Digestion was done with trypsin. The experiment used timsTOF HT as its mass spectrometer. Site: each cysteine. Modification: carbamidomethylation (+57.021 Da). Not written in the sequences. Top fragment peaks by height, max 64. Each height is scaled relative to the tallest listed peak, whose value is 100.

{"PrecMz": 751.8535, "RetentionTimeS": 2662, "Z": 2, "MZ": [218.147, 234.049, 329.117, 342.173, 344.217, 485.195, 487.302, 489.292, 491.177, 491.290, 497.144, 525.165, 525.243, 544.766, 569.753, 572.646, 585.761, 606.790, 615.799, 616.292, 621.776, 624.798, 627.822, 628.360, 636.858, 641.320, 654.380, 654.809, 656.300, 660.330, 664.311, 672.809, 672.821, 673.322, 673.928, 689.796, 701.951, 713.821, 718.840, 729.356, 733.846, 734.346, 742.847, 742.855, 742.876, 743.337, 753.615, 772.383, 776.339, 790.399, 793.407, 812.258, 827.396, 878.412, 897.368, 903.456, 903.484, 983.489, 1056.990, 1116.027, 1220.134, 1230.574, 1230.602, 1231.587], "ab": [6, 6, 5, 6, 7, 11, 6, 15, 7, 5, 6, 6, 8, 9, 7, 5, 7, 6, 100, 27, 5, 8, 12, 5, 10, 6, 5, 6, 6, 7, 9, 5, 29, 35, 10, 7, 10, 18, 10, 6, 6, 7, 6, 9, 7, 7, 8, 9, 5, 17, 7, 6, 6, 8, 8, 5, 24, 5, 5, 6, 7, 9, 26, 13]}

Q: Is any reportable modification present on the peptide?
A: Negative.

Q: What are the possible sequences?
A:
1. SANPDDIWDRWK | confident, 99%

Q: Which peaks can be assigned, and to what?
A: 615.799: y9++; 673.322: y10++ M+1; 672.821: y10++; 1230.602: y9; 903.484: y6; 790.399: y5; 489.292: y3; 485.195: b5; 664.311: y10-NH3++; 772.383: y5-H2O; 743.337: p-NH3++; 585.761: b10++; 606.790: y9-H2O++; 742.847: p-H2O++

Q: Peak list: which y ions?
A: y3, y5, y6, y9 and y10.

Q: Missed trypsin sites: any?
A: Missed cleavages: 1; C-terminal to R10.

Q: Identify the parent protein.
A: CR-type domain-containing protein (NEF87_000991, A0ABY6HMQ9), residues 8 to 19.

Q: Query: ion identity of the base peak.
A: The m/z 615.799 peak is y9++, meaning the last 9 residues (PDDIWDRWK), charge 2+.